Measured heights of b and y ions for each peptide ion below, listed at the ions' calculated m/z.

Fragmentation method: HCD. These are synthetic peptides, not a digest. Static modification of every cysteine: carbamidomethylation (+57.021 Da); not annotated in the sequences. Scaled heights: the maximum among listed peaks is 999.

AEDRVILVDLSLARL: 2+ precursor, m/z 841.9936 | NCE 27
[132.102, 34] (y1)
[472.215, 109] (b4)
[506.277, 27] (b9 2+)
[559.356, 70] (y5)
[571.283, 35] (b5)
[606.335, 30] (b11 2+)
[672.440, 910] (y6)
[684.440, 533] (y12 2+)
[741.954, 999] (y13 2+)
[776.446, 228] (b14 2+)
[787.467, 110] (y7)
[806.475, 54] (y14 2+)
[886.536, 108] (y8)
[896.520, 79] (b8)
[999.620, 135] (y9)
[1011.547, 719] (b9)
[1112.704, 67] (y10)
[1124.631, 46] (b10)

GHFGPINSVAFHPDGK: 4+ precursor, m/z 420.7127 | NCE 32
[147.113, 248] (y1)
[195.088, 301] (b2)
[204.134, 520] (y2)
[208.611, 56] (y4 2+)
[248.619, 192] (b5 2+)
[277.140, 169] (y5 2+)
[319.161, 161] (y3)
[342.156, 187] (b3)
[350.674, 122] (y6 2+)
[386.193, 207] (y7 2+)
[399.178, 813] (b4)
[416.214, 999] (y4)
[435.727, 57] (y8 2+)
[455.233, 34] (b9 2+)
[496.230, 388] (b5)
[536.265, 62] (y10 2+)
[553.273, 214] (y5)
[609.314, 230] (b6)
[700.341, 148] (y6)
[771.378, 433] (y7)
[810.389, 26] (b8)
[870.447, 64] (y8)

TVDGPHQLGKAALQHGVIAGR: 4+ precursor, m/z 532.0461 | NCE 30
[175.119, 18] (y1)
[201.123, 158] (b2)
[303.178, 14] (y3)
[316.150, 34] (b3)
[355.209, 82] (y7 2+)
[416.262, 45] (y4)
[475.780, 22] (y9 2+)
[511.299, 19] (y10 2+)
[515.330, 30] (y5)
[518.611, 15] (b15 3+)
[537.618, 17] (b16 3+)
[546.817, 36] (y11 2+)
[552.653, 37] (y16 3+)
[572.352, 138] (y6)
[585.004, 77] (y17 3+)
[588.312, 13] (b12 2+)
[604.011, 264] (y18 3+)
[610.865, 14] (y12 2+)
[639.375, 63] (y13 2+)
[642.354, 999] (y19 3+)
[675.376, 78] (y20 3+)
[695.917, 36] (y14 2+)
[708.883, 17] (b14 2+)
[709.410, 87] (y7)
[759.947, 36] (y15 2+)
[828.476, 12] (y16 2+)
[837.469, 23] (y8)
[848.426, 14] (b8)
[950.553, 13] (y9)

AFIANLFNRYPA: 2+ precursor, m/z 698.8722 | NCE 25
[187.108, 999] (y2)
[219.113, 499] (b2)
[332.197, 417] (b3)
[350.171, 116] (y3)
[403.234, 145] (b4)
[440.737, 7] (y7 2+)
[497.759, 14] (y8 2+)
[506.272, 115] (y4)
[517.277, 101] (b5)
[524.290, 304] (b9 2+)
[533.277, 25] (y9 2+)
[589.819, 72] (y10 2+)
[605.822, 22] (b10 2+)
[620.315, 230] (y5)
[630.361, 136] (b6)
[654.348, 16] (b11 2+)
[663.354, 9] (y11 2+)
[767.383, 563] (y6)
[777.429, 16] (b7)
[880.468, 186] (y7)
[891.472, 12] (b8)
[994.510, 337] (y8)
[1047.573, 152] (b9)
[1065.548, 373] (y9)
[1178.632, 88] (y10)
[1210.637, 420] (b10)